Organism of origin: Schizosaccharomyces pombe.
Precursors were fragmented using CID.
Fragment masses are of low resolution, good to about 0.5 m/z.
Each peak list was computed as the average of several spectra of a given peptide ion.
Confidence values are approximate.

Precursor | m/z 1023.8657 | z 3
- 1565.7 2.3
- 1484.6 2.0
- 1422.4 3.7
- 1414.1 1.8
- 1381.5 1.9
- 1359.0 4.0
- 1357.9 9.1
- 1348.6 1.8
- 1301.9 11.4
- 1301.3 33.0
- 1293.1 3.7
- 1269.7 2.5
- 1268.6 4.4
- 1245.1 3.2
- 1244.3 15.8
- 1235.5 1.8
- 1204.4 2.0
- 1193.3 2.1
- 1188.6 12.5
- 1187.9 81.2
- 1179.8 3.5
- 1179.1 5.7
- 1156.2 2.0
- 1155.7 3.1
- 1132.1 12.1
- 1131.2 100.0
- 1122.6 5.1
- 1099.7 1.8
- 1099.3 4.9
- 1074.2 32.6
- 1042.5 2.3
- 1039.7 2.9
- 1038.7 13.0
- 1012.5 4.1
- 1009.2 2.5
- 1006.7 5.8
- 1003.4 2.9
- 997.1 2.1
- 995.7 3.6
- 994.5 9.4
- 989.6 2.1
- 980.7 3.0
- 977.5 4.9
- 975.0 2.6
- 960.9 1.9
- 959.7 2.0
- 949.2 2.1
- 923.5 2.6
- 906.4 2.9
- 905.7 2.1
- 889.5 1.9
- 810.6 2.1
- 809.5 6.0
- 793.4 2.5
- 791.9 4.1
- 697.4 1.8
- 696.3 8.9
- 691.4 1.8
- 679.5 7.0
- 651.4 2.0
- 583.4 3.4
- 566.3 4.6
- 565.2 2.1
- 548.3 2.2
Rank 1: LLEINLINAPQVADAILGNQM[Oxidation]FTHFDR 0.90
Mods: oxidation on M21
Monoisotopic mass: 3068.5753 Da
Explained intensity: 69%
Order taken from the database: P10-D14, A15-L17, G18-R27
Assigned peaks:
1268.6: y(10)
1565.7: y(13) +AIL
1038.7: y(18)²⁺
1074.2: y(19)²⁺ +A
1131.2: y(20)²⁺ +N
1187.9: y(21)²⁺ +I
1244.3: y(22)²⁺ +L
1301.3: y(23)²⁺ +N
1357.9: y(24)²⁺ +I
1422.4: y(25)²⁺ +E
583.4: b(5)
696.3: b(6) +L
809.5: b(7) +I
923.5: b(8) +N
994.5: b(9) +A
565.2: b(5)-H2O
566.3: b(5)-NH3
977.5: b(9)-NH3
697.4: b(6) 13C
810.6: b(7) 13C
1269.7: y(10) 13C